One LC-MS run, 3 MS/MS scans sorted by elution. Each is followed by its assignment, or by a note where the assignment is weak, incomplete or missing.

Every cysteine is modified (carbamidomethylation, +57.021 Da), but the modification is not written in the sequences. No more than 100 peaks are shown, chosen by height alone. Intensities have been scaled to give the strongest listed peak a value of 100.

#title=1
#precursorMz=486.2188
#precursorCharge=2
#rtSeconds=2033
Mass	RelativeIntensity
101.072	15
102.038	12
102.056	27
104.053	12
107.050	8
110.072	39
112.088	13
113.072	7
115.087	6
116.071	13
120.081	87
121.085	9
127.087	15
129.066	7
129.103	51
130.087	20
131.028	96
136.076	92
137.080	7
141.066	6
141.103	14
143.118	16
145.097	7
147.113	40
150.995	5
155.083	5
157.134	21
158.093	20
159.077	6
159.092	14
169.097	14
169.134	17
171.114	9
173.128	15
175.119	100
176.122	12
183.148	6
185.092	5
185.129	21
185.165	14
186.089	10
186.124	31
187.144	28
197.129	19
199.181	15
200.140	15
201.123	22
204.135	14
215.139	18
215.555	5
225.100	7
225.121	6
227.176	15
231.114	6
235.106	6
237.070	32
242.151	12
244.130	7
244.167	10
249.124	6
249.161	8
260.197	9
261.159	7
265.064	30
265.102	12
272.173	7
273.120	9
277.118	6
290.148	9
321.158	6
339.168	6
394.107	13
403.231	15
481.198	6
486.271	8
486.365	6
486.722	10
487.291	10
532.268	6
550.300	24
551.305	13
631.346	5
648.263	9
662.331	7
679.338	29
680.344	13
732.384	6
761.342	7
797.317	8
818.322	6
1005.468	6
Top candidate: unknown

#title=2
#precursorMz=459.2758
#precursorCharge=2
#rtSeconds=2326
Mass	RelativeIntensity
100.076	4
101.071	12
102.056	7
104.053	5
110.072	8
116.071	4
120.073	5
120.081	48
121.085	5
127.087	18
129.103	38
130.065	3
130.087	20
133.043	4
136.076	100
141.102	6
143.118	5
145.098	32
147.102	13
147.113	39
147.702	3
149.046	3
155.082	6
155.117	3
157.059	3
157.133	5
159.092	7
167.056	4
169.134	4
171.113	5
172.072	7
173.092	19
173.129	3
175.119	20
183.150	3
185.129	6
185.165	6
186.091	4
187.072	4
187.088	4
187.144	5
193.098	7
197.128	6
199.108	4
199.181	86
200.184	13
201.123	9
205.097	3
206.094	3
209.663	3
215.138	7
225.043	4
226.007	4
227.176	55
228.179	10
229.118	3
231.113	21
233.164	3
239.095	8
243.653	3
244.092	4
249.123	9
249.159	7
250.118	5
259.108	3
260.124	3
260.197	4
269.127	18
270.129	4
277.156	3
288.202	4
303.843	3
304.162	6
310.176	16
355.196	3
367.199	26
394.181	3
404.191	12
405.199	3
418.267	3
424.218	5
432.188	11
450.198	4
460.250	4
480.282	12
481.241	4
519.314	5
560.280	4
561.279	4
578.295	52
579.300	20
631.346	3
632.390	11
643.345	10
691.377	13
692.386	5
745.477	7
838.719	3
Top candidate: LLIPGNYK
Posterior probability: 90%
Labelled peaks:
  136.076 imm. Y
  199.181 a2
  227.176 b2
  578.295 y5
  147.113 y1
  129.103 y1-H2O
  130.087 y1-NH3
  579.300 y5 isotope
  269.127 int PGN
  310.176 y2
  691.377 y6
  200.184 a2 isotope
  432.188 int PGNY
  228.179 b2 isotope
  424.218 y3
  692.386 y6 isotope
  481.241 y4
  270.129 int PGN isotope

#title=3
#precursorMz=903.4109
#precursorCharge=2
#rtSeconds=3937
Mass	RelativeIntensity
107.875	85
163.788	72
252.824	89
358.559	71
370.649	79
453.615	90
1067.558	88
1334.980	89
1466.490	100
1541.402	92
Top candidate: EDIM(+15.99)SM(+15.99)VSLMGAQFSK
Posterior probability: 55%
Labelled peaks:
  1067.558 y10

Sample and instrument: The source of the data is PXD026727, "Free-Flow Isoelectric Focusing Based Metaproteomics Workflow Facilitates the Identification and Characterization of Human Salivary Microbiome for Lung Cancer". A metaproteomics workflow combining differential centrifugation, filtration and free-flow isoelectric focusing (FFIEF) was developed to reduce host interference and enrich low-abundant bacteria in saliva. Pooled saliva microbiome samples from healthy subjects and lung cancer patients were fractionated into 8 FFIEF fractions and compared to characterise lung cancer-associated bacteria and functions. Saliva pellets cleaned by differential centrifugation and 5 µm filtration, FFIEF fractionated into 8 pooled fractions, SDS/urea lysis, FASP trypsin digestion; EASY-nLC 1000 with Q Exactive Plus, 120 min gradient, positive mode, top-20 DDA. The peptides result from digestion with trypsin. Setup: Q Exactive Plus, HCD.